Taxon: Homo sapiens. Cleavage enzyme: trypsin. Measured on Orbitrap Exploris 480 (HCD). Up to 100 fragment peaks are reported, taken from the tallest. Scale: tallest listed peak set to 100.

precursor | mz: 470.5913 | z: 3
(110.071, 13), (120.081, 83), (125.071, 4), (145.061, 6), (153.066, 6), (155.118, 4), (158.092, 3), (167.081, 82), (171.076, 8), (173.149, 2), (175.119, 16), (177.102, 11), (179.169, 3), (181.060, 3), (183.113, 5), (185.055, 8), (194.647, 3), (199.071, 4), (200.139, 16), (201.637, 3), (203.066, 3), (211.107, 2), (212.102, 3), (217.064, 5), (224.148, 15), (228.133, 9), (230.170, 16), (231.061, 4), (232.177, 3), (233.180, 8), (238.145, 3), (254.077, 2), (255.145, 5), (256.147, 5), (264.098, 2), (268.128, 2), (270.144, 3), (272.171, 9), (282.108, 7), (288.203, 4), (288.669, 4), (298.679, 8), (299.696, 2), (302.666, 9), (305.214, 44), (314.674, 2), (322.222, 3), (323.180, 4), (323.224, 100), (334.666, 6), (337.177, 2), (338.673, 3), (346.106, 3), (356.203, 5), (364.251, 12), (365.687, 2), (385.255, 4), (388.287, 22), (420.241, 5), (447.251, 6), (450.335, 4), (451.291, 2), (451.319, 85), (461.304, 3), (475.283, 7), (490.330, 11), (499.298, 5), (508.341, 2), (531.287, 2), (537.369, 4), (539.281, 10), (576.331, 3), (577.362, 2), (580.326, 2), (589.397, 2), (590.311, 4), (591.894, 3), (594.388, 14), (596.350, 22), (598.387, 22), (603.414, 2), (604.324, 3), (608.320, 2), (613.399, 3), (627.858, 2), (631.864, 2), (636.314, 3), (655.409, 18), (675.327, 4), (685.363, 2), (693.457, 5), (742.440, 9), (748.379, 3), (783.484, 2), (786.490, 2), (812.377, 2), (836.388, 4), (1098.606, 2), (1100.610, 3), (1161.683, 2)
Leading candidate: (+304.21)-M(+15.99)SESGFK(+304.21)
Confidence in the match: 98%
Molecular formula: C49[13C]14H102N10[15N]4O19S
Calculated monoisotopic mass: 1408.7517 Da
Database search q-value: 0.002
Protein's organism: Homo sapiens
Residues the ladder does not order: M1-S2
Identified fragments: 451.32 [y1]; 120.08 [Imm-F]; 305.21 [tag ion]; 598.39 [y2]; 655.41 [y3]; 539.28 [b2]; 742.44 [y4]; 475.28 [b2-64]; 604.32 [b3-64]; 748.38 [b5-64]; 299.70 [y2^2+]; 812.38 [b5]